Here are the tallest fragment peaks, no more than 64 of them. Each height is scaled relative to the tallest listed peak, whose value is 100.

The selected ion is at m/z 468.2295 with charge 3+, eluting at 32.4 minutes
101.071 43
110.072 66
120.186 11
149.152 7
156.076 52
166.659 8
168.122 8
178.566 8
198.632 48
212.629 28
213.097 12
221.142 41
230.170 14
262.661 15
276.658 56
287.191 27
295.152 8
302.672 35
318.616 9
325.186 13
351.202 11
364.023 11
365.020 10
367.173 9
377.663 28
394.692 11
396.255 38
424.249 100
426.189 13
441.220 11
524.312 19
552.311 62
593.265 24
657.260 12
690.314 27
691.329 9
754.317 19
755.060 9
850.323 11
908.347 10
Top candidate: (tmt)-GHQPPPEM(ox)AGH
Certainty: probable, 85%
Other contenders: (tmt)-GHQPPP(ox)EMAGH [unlikely, 10%]
The peaks do not settle the modification site.
Mods: a TMT 6/10/11-plex tag on the N-terminus and oxidation on M8 | Chemical formula: C57[13C]4H92N17[15N]O18S | Precursor error: +0.3 ppm | Share of listed intensity explained: 67% | Cleavages seen: 7 of 10 | Taxon: Canis lupus | Precursor neutral mass: 1401.667 Da | Specificity: one end was not made by the enzyme | Order taken from the database: P6-A9
Explained peaks for the first candidate: 156.076 y1, 213.097 y2, 657.260 y6, 754.317 y7, 377.663 y7^2, 426.189 y8^2, 287.191 b1, 424.249 b2, 212.629 b2^2, 552.311 b3, 276.658 b3^2, 325.186 b4^2, 367.173 y4-64, 593.265 y6-64, 396.255 a2, 524.312 a3, 101.071 immonium Q, 110.072 immonium H, 230.170 whole tag

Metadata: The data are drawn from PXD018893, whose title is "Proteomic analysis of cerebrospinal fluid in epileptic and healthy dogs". The sample originates from Canis lupus familiaris. Protease: trypsin. Data were collected on Q Exactive Plus.